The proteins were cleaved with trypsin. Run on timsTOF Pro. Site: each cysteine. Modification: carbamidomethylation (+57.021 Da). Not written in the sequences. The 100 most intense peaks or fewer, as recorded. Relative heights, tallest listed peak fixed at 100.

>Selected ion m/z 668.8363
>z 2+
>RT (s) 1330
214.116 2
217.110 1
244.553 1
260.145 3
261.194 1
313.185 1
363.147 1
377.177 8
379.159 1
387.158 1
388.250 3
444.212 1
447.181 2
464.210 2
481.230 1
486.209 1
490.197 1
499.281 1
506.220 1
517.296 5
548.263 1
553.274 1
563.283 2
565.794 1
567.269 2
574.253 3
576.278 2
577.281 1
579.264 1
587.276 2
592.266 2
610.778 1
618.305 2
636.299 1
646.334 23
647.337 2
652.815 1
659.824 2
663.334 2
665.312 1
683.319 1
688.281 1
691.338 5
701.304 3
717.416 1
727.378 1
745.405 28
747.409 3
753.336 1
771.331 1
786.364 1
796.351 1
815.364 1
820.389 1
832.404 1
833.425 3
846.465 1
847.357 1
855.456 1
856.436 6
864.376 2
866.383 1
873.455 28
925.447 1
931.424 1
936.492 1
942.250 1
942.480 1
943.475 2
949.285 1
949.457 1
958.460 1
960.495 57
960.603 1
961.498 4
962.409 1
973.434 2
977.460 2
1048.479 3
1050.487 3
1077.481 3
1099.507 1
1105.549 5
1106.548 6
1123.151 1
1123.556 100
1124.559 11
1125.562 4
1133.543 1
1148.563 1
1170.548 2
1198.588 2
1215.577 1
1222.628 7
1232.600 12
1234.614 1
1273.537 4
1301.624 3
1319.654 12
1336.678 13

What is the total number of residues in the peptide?
It contains 12 residues.

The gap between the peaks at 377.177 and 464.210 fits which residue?
The match is serine (S): gap 87.033, residue mass 87.032.

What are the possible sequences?
NVYSQVEEGALK - confident, 99%

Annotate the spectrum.
214.116 is b2+; 377.177 is b3+; 379.159 is internal YSQ; 388.250 is y4+; 447.181 is b4-NH3+; 464.210 is b4+; 499.281 is y5-H2O+; 517.296 is y5+; 553.274 is y10-H2O++; 574.253 is b5-H2O+; 592.266 is b5+; 646.334 is y6+; 647.337 is y6+ 13C; 659.824 is prec-H2O++; 691.338 is b6+; 745.405 is y7+; 820.389 is b7+; 855.456 is y8-H2O+; 856.436 is y8-NH3+; 873.455 is y8+; 931.424 is b8-H2O+; 942.480 is y9-H2O+; 943.475 is y9-NH3+; 960.495 is y9+; 961.498 is y9+ 13C; 1077.481 is b10+; 1105.549 is y10-H2O+; 1106.548 is y10-NH3+; 1123.556 is y10+; 1124.559 is y10+ 13C; 1125.562 is y10+ 13C2; 1222.628 is y11+